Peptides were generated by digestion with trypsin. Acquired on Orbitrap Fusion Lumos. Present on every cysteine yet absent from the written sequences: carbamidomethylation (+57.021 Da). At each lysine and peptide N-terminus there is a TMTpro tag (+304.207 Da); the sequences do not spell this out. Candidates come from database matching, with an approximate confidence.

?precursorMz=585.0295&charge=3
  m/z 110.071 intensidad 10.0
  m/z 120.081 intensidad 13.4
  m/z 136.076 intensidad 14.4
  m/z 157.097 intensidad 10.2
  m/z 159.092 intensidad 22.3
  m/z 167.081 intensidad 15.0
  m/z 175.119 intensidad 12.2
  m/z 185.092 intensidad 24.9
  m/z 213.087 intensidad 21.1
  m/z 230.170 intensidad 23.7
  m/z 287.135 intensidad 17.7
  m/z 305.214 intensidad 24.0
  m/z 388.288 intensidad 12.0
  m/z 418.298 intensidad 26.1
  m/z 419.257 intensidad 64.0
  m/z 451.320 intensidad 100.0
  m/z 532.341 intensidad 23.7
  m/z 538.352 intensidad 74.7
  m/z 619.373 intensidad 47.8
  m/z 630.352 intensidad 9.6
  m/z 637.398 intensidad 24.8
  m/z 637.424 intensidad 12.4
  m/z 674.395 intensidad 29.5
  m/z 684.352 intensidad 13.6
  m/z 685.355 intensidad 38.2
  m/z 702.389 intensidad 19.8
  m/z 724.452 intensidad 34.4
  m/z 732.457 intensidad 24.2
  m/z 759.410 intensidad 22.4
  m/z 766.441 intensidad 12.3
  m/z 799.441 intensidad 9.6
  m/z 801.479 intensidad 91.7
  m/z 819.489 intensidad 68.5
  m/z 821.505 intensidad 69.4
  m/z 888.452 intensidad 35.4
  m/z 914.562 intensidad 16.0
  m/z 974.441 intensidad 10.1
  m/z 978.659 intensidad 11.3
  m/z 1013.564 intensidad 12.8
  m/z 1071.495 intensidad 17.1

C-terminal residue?
K (lysine).

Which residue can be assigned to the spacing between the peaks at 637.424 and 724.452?
Here the gap is 87.028, a match for serine (S) with its residue mass of 87.032.

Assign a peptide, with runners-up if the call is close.
1. LNSLSIPSVSK	high

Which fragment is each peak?
| m/z | ion |
|---|---|
| 157.097 | internal PS-CO |
| 167.081 | internal PS-H2O |
| 185.092 | internal PS |
| 305.214 | tag ion |
| 418.298 | b1 |
| 451.320 | y1 |
| 532.341 | b2 |
| 538.352 | y2 |
| 619.373 | b3 |
| 637.424 | y3 |
| 724.452 | y4 |
| 732.457 | b4 |
| 801.479 | b5-H2O |
| 819.489 | b5 |
| 821.505 | y5 |
| 914.562 | b6-H2O |

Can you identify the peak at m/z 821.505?
The peak at m/z 821.505 is the ion y5, which here means the last 5 residues (PSVSK), charge 1+.

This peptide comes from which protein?
Guided entry of tail-anchored proteins factor CAMLG (Camlg, P49070), residues 71 to 81.

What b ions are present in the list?
b1, b2, b3, b4 and b5.

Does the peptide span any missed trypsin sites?
No site was missed.